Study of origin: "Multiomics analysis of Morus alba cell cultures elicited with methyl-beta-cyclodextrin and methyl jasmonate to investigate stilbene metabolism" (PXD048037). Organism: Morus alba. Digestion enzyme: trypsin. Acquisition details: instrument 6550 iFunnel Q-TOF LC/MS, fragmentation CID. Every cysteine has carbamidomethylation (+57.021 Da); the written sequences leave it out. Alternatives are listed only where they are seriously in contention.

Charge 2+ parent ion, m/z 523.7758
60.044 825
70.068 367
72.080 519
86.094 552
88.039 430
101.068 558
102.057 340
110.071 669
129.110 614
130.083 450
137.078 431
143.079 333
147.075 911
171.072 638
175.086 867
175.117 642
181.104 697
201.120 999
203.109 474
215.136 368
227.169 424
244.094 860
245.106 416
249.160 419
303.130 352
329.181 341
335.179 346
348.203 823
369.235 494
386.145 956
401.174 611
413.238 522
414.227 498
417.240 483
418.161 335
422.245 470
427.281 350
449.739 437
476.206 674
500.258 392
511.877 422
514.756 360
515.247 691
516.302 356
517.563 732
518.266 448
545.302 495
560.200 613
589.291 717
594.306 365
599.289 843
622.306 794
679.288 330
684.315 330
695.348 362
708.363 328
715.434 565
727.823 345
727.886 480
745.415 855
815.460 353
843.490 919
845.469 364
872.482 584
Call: SSGADLVEIR
Assignment confidence: 99%
Mods: none
Molecular formula: C43H75N13O17
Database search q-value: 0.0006
From protein: Bifunctional 3-dehydroquinate dehydratase/shikimate dehydrogenase (L484_006716, W9RA22)
Peak identities: 175.117 (y1 +R); 417.240 (y3 +EI); 815.460 (y7); 872.482 (y8 +G); 303.130 (b4); 418.161 (b5 +D); 60.044 (a1); 147.075 (a2); 72.080 (V immonium); 86.094 (L/I immonium); 88.039 (D immonium)